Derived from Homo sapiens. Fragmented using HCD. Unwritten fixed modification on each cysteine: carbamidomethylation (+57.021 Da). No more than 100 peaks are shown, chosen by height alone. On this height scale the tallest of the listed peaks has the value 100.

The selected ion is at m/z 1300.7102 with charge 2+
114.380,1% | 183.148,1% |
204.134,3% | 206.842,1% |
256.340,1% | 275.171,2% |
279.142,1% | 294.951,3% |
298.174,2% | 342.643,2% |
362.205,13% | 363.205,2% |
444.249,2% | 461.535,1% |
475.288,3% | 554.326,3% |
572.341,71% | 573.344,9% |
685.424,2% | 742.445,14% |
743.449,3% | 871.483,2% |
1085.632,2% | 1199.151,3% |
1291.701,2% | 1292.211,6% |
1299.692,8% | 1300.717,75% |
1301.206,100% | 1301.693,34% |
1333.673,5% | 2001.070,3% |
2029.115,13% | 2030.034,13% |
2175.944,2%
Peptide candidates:
- (+43.01)-KVKLQSGAVCKLCTLEGLPLSAGK, highly likely, 90%
Elemental formula: C112H198N32O34S2; Calculated monoisotopic mass: 2599.4190 Da; Mass error: -5.0 ppm; Cleavages seen: 9 of 23; Organism: Homo sapiens; Neutral mass: 2599.406 Da
Ion assignments: 204.134: y2, 275.171: y3, 298.174: int. PLS, 362.205: y4, 363.205: y4 13C, 475.288: y5, 554.326: y6-H2O, 572.341: y6, 573.344: y6 13C, 685.424: y7, 742.445: y8, 743.449: y8 13C, 871.483: y9, 1085.632: y11, 1199.151: b22^2+, 1291.701: precursor-H2O^2+, 1292.211: precursor-NH3^2+, 1300.717: precursor^2+, 2029.115: b18